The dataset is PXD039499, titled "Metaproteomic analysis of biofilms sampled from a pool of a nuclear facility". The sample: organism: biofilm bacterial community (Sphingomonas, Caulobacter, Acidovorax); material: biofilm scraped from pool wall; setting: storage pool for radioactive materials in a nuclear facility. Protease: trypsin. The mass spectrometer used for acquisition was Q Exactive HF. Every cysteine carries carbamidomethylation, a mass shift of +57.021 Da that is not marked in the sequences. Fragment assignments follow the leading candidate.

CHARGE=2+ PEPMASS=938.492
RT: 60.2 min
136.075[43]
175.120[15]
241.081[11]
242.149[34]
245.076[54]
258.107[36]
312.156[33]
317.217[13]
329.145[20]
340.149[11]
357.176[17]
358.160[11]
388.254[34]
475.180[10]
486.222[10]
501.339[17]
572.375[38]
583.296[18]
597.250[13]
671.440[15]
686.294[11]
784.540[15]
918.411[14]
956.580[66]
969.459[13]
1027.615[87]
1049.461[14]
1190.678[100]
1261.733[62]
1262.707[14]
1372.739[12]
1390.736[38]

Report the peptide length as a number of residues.
Number of residues: 18.

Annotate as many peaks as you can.
136.075 Imm-Y
242.149 int(IQ)
245.076 b2
258.107 int(QE)
317.217 y3
329.145 int(QEA)
340.149 b3-H2O
357.176 int(DIQ)
358.160 b3
388.254 y4
486.222 b4
501.339 y5
572.375 y6
597.250 b5-H2O
671.440 y7
686.294 b6
784.540 y8
956.580 y10
1027.615 y11
1190.678 y12
1261.733 y13
1372.739 y14-H2O
1390.736 y14

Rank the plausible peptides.
EDIQEAYAGDIVALAGLK
Estimated confidence: very high, 99%
Other candidates: none found